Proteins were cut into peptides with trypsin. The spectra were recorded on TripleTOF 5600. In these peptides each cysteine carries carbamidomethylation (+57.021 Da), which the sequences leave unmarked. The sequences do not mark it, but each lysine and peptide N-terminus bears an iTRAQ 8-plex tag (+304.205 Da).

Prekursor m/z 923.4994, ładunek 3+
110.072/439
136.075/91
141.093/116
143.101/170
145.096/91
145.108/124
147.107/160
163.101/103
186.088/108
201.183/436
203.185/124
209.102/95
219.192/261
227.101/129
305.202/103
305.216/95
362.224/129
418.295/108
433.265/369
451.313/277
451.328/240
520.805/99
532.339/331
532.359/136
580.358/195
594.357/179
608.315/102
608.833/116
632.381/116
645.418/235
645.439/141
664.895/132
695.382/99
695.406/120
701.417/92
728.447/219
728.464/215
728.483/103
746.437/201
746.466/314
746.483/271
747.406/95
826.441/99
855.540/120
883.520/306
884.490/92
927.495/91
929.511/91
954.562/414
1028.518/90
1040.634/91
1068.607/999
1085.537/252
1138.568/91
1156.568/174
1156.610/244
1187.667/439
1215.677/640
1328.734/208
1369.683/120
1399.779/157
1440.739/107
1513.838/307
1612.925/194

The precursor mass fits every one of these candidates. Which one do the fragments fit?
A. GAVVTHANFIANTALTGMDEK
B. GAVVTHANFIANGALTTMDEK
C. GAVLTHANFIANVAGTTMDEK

The answer is C. The b and y ions that match come to 6 for A, 7 for B and 21 for C.

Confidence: 99%
Fragment ions:
mz,ion
451.31,y1
580.36,y2
695.38,y3
826.44,y4
1028.52,y6
1085.54,y7
1156.57,y8
1369.68,y10
1440.74,y11
433.27,b2
532.34,b3
645.42,b4
746.47,b5
883.52,b6
954.56,b7
1068.61,b8
1215.68,b9
1328.73,b10
664.90,b10^2
1399.78,b11
1513.84,b12
1612.93,b13
1138.57,y8-H2O
728.46,b5-H2O
209.10,internal HA
110.07,H immonium